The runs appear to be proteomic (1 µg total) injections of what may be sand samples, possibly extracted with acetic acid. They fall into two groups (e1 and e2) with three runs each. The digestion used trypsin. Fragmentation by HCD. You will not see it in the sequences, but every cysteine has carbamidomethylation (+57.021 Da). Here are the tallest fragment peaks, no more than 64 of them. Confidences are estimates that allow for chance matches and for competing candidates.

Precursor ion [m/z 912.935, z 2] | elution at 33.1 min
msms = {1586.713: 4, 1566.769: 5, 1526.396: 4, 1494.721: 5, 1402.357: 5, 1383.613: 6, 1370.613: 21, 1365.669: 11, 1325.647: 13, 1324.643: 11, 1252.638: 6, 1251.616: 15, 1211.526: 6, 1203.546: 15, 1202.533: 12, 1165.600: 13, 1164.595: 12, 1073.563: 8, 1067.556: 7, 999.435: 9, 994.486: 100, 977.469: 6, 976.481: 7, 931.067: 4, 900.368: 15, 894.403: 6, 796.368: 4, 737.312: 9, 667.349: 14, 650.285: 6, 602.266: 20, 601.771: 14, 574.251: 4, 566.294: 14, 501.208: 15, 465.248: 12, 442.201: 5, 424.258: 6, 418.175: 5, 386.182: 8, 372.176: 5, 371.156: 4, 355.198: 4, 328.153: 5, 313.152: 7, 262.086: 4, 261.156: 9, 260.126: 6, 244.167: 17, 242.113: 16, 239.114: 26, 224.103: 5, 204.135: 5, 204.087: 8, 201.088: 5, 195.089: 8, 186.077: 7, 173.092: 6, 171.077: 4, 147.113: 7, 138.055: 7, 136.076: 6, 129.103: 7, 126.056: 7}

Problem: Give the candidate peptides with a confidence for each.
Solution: ASTAENSGLPTETTGFGGK
Certainty: 99%

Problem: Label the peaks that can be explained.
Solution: 147.113 y1; 204.135 y2; 261.156 y3; 465.248 y5; 566.294 y6; 667.349 y7; 994.486 y10; 1164.595 y12; 1251.616 y13; 1365.669 y14; 1494.721 y15; 260.126 b3; 574.251 b6; 129.103 y1-H2O; 976.481 y10-H2O; 977.469 y10-NH3; 242.113 b3-H2O; 313.152 b4-H2O; 442.201 b5-H2O; 173.092 TA internal; 201.088 AE internal; 328.153 PTE internal; 355.198 SGLP internal; 1165.600 y12 iso1
Another precursor seems to contribute: THFDPCPHDLYPTPK/2 at m/z 912.92, with 239.114 b2; 244.167 y2; 386.182 b3; 501.208 b4; 1067.556 y9; 1324.643 y11